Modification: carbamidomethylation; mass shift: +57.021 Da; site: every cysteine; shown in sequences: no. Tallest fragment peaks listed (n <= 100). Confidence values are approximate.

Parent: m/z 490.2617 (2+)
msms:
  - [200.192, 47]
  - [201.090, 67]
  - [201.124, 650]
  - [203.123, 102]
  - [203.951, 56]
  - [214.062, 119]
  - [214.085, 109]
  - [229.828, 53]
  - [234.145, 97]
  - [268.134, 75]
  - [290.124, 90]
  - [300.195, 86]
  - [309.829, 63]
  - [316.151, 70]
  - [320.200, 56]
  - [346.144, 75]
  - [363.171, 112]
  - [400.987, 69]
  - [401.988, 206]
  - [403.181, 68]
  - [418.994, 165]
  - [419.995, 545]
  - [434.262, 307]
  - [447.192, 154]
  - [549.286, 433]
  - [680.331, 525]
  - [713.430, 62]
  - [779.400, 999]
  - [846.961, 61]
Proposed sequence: TVVMDK[Lactyl]SK (confidence 0.75)
Annotated peaks: 234.145 [y2]; 434.262 [y3]; 549.286 [y4]; 680.331 [y5]; 779.400 [y6]; 201.124 [b2]; 300.195 [b3]; 316.151 [int. DK[Lactyl]]; 346.144 [int. VMD]; 403.181 [int. DK[Lactyl]S]; 447.192 [int. MDK[Lactyl]]

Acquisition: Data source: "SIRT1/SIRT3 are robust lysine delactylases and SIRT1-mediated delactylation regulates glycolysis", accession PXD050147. The sample material stems from Homo sapiens. Experimental condition: strain: HepG2; material: cells; health: hepatoblastoma; genotype: SIRT1 knockout; extract: lysine lactylation peptide enrichment (pan anti-Kla). Proteins were cut into peptides with trypsin. Peptides were fragmented with HCD and the spectra were recorded on Q Exactive HF.